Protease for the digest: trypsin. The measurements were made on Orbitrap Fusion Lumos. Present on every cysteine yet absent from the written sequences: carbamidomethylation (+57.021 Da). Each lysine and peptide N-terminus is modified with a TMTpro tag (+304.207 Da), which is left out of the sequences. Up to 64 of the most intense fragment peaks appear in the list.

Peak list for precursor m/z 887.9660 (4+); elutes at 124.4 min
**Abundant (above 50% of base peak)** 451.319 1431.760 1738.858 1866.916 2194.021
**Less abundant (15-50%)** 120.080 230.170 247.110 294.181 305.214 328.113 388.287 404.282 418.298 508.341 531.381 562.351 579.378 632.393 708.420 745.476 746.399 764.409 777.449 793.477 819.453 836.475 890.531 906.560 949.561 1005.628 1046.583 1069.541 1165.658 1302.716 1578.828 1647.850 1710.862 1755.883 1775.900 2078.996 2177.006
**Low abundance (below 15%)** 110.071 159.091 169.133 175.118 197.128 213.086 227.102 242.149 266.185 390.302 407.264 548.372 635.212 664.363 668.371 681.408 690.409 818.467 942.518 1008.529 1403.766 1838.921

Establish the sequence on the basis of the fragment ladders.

For the precursor at m/z 887.9660 in charge state 4+, the neutral mass is 3547.835 Da.

y ladder as read from the C-terminus, with water plus a proton (19.018) as the base:
y1 451.319: +432.301 = K(+304.21)
y2 579.378: +128.059 = Q
y3 708.420: +129.042 = E
y4 836.475: +128.055 = Q
y5 949.561: +113.086 = L/I
Going from the last y ion to the whole peptide (MH+): 2599.28 = an unresolved gap

b series from the N-terminal end, starting value H+ (1.007):
b1 418.298: +417.291 = L/I with the terminal +304.21
b2 531.381: +113.083 = L/I
b4 793.477: +262.096 = tentatively D + F, or M + M, order unknown
b5 906.560: +113.083 = L/I
b6 1005.628: +99.068 = V
b7 1165.658: +160.030 = C(+57.02)
b8 1302.716: +137.058 = H
b9 1431.760: +129.044 = E
b10 1578.828: +147.068 = F
b11 1738.858: +160.030 = C(+57.02)
b12 1866.916: +128.058 = Q
b14 2078.996: +212.080 = tentatively D + P, order unknown
b15 2194.021: +115.025 = D

Across the two ladders, b 2194.021 to the complement of y 949.561: 406.27 = an unresolved gap

Combined: LL[262.096]LVCHEFCQ[212.080]D[406.27]LQEQK. These steps give only the mass of each gap. Read L as L or I.

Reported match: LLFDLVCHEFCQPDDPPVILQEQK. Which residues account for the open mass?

Gap 262.096 -> FD (262.095)
Gap 212.080 -> PD (212.080)
Gap 406.27 -> PPVI (406.258)
Its calculated mass is 3547.834 Da, and the precursor gives 3547.835.

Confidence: 99%
Assigned peaks:
110.071	immonium H
120.080	immonium F
169.133	PV-CO internal
197.128	PV internal
213.086	PD internal
242.149	LQ internal
294.181	PPV internal
305.214	cleaved tag
328.113	PDD internal
390.302	a1
407.264	PPVI internal
418.298	b1
451.319	y1
531.381	b2
562.351	y2-NH3
579.378	y2
690.409	y3-H2O
708.420	y3
793.477	b4
818.467	y4-H2O
819.453	y4-NH3
836.475	y4
906.560	b5
949.561	y5
1005.628	b6
1165.658	b7
1302.716	b8
1403.766	a9
1431.760	b9
1578.828	b10
1710.862	a11
1738.858	b11
1838.921	a12
1866.916	b12
2078.996	b14
2177.006	b15-NH3
2194.021	b15